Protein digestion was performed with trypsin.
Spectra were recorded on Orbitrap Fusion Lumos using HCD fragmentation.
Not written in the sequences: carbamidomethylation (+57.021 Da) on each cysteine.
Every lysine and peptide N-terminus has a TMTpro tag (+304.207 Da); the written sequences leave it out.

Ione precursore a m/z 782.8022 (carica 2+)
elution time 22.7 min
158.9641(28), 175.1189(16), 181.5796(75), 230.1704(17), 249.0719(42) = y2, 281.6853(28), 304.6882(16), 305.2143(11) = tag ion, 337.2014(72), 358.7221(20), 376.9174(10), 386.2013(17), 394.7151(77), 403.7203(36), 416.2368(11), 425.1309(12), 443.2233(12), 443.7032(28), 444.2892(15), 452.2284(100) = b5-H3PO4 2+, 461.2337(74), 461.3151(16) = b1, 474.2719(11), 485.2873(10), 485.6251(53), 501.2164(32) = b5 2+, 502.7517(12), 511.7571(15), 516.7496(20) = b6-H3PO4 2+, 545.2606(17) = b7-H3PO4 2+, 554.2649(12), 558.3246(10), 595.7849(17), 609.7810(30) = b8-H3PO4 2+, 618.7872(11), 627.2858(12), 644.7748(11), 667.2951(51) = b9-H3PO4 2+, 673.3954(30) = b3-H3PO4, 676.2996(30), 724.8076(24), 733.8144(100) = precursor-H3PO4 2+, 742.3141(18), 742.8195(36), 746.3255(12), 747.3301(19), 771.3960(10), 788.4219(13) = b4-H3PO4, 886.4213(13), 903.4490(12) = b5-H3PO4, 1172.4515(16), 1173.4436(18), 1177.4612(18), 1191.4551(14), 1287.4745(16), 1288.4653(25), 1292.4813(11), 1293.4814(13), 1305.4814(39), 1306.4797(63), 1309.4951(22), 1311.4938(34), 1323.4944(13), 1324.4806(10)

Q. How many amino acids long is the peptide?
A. Length: 10 residues.

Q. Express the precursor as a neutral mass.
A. Neutral mass: 1563.590 Da; formula: (m/z − 1.00728) × 2.

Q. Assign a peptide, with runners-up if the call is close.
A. RET(ph)DDEGEDD (99%)

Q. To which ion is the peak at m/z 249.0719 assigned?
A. Ion: y2. m/z: 249.0719. Corresponds to the last 2 residues (DD), charge 1+.

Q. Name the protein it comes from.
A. Acidic leucine-rich nuclear phosphoprotein 32 family member B (ANP32B, Q92688), residues 242 to 251.

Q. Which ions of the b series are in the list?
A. b1 and b5.

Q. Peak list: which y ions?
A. y2.